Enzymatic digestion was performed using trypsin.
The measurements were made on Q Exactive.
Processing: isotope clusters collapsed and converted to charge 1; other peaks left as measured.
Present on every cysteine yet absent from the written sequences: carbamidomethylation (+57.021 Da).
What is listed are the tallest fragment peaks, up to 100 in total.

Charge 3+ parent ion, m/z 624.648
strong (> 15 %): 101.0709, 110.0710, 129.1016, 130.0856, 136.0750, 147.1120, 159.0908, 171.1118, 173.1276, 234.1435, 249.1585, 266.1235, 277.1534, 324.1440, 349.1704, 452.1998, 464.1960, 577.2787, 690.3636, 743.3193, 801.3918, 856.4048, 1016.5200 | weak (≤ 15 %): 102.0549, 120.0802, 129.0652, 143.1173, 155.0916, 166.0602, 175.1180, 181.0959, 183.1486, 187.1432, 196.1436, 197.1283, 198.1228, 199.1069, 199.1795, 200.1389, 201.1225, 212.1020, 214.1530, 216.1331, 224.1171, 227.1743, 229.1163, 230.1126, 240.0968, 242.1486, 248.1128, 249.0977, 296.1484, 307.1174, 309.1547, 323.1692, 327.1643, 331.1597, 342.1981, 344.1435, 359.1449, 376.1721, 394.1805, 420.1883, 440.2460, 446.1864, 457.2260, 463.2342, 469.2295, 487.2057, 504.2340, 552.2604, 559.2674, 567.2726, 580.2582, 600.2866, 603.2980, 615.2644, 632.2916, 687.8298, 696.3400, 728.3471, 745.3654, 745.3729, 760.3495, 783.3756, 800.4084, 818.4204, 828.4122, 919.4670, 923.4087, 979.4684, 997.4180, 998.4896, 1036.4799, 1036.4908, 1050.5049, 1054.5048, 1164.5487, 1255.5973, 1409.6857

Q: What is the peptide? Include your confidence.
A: IYWHQQPTQILDDSK
Confidence: 99%

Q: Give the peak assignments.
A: y1 +K = 147.11, y2 +S = 234.14, y3 +D = 349.17, y4 +D = 464.20, y5 +L = 577.28, y6 +I = 690.36, y7 +Q = 818.42, y8 +T = 919.47, y9 +P = 1016.52, y12 +HQQ = 1409.69, b2 +IY = 277.15, b3 +W = 463.23, b4 +H = 600.29, b5 +Q = 728.35, b6 +Q = 856.40, b8 +PT = 1054.50, y1-H2O = 129.10, y1-NH3 = 130.09, y2-H2O = 216.13, y3-H2O = 331.16, y4-H2O = 446.19, y5-H2O = 559.27, y7-H2O = 800.41, y7-NH3 = 801.39, y12-H2O++ = 696.34, b6-NH3++ = 420.19, b8-H2O = 1036.49, b9-H2O = 1164.55, a2 = 249.16, a6 = 828.41, internal-PT-CO = 171.11, internal-PT-H2O = 181.10, internal-PT = 199.11, internal-IL-CO = 199.18, internal-LD-CO = 201.12, internal-TQ-H2O = 212.10, internal-QI-CO = 214.15, internal-IL = 227.17, internal-LD = 229.12, internal-TQ = 230.11, internal-QI = 242.15, internal-HQ = 266.12, internal-WH-CO = 296.15, internal-QPT-H2O = 309.15, internal-WH = 324.14, internal-QPT = 327.16, internal-ILD = 342.20, internal-LDD = 344.14, internal-HQQ = 394.18, internal-PTQI = 440.25, internal-WHQ = 452.20, internal-ILDD = 457.23, internal-YWH = 487.21, internal-WHQQ = 580.26, internal-YWHQ = 615.26, immonium Q = 101.07, immonium H = 110.07, immonium Y = 136.08, immonium W = 159.09

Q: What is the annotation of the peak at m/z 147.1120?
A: The signal at m/z 147.1120 corresponds to y1, namely the last residue (K), charge 1+.

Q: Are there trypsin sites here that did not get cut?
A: None present.